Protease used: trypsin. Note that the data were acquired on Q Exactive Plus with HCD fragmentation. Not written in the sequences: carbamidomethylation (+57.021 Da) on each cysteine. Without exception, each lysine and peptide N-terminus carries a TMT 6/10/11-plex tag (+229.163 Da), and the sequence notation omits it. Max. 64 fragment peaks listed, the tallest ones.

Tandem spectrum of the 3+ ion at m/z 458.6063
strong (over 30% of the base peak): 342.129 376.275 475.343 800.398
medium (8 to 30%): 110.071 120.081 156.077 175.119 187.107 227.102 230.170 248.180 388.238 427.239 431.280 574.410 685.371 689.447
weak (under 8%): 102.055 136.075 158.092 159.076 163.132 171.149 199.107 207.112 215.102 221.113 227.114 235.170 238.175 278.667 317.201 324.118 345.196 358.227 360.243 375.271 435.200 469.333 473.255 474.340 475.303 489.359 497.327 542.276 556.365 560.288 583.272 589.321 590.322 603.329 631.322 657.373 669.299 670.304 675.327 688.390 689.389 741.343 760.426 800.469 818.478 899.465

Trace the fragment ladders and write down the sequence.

For precursor m/z 458.6063 and charge 3+: neutral mass 1372.797 Da.

The y ions, taken from the C-terminus, build up from water plus a proton (19.018):
y1 376.275: +357.257 = K(+229.16)
y2 475.343: +99.068 = V
y3 574.410: +99.067 = V
y5 818.478: +244.068 = a gap (could be D + E, in either order)
Remaining mass between the last y ion and MH+: 555.33 = residues not identified by this step

With a proton (1.007) as the starting point, the b ladder from the N-terminus reads:
b1 317.201: +316.194 = S with the terminal +229.16
b2 388.238: +71.037 = A
b? 685.371: +297.133 = residues not identified by this step
b? 800.398: +115.027 = D
b? 899.465: +99.067 = V
What is left from the last b ion to MH+ less water: 456.33 = a gap (could be K(+229.16) + V, in either order)

b 388.238 plus y 818.478 differs from the neutral mass plus two protons by 168.10 = a gap (could be A + P, in either order)
b 685.371 plus y 818.478 differs from the neutral mass plus two protons by 129.04 = E

From these steps alone: SA[gap 168.10]EDVVK.

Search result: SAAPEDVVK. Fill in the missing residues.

AP accounts for the 168.10 gap (calc. 168.090).
Total: 1372.797 Da calculated, 1372.797 Da from the precursor.

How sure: 99%
Peak identities: 376.275: y1 | 475.343: y2 | 800.398: b6 | 342.129: int PED | 388.238: b2 | 230.170: tag ion | 431.280: a3 | 187.107: int DV-CO | 685.371: b5 | 227.102: int PE | 574.410: y3 | 199.107: int PE-CO | 899.465: b7 | 317.201: b1 | 238.175: y2++ | 324.118: int PED-H2O | 215.102: int DV | 102.055: imm E | 818.478: y5 | 360.243: a2 | 657.373: a5 | 800.469: y5-H2O
Likely co-fragmented peptide: GGESAASFMER, charge 3, m/z 457.56; its peaks: 175.119: y1 | 435.200: y3 | 473.255: b3 | 560.288: b4 | 631.322: b5 | 669.299: y5